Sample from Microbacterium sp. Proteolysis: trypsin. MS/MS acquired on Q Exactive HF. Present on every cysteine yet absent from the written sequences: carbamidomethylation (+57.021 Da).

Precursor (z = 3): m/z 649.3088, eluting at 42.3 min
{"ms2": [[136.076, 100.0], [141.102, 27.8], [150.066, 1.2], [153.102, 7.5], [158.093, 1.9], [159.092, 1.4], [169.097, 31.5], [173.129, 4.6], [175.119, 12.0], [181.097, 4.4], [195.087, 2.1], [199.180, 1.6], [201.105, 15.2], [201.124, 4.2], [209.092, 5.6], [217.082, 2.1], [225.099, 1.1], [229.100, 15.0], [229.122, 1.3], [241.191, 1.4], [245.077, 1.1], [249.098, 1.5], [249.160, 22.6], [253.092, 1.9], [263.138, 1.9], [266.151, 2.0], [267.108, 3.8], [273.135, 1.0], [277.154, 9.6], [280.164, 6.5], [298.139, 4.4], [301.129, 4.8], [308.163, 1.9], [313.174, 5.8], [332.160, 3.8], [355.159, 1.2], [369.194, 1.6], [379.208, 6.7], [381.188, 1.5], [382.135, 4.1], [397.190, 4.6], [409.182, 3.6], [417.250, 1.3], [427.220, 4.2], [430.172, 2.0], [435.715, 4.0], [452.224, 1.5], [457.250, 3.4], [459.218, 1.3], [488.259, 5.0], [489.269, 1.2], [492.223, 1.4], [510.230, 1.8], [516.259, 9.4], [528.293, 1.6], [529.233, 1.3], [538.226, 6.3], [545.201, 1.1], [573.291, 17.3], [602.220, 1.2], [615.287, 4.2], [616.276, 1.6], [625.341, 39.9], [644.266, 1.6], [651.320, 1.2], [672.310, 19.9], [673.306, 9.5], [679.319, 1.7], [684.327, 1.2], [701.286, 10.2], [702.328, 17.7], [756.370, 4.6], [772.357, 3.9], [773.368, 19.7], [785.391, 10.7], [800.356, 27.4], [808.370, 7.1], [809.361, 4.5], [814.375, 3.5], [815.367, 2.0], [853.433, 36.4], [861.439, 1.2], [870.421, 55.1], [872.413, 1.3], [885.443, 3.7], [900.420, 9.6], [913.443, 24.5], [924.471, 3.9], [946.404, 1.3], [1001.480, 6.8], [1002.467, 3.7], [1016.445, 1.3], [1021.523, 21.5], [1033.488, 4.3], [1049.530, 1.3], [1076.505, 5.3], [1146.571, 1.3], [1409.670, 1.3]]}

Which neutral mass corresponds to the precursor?
1944.905 Da, calculated as (m/z − 1.00728) × 3.

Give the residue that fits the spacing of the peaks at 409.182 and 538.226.
Delta = 129.044; match: glutamate (E) (residue mass 129.043).

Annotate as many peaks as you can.
  175.119 y1 +R
  379.208 y3 +GF
  573.291 y5 +GH
  702.328 y6 +E
  773.368 y7 +A
  870.421 y8 +P
  435.715 y8++
  1033.488 y9 +Y
  1146.571 y10 +L
  409.182 b4
  538.226 b5 +E
  701.286 b6 +Y
  800.356 b7 +V
  913.443 b8 +L
  1076.505 b9 +Y
  158.093 y1-NH3
  684.327 y6-H2O
  381.188 a4
  510.230 a5
  772.357 a7
  885.443 a8
  141.102 PA-CO internal
  169.097 PA internal
  195.087 GH internal
  225.099 DH-CO internal
  249.098 HE-H2O internal
  253.092 DH internal
  263.138 YV internal
  267.108 HE internal
  298.139 PAE internal
  332.160 YPA internal
  355.159 PAEG internal
  382.135 DHE internal
  430.172 HEY internal
  492.223 PAEGH internal
  545.201 DHEY internal
  136.076 imm Y

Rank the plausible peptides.
GVDHEYVLYPAEGHGFR (near certain, 99%)
Probable co-eluting peptide: YLPAPMPAGGAPR, 2+, precursor 649.34. Ions: b2 277.154, y5 457.250, y7 625.341, y9 853.433, y10 924.471, y11 1021.523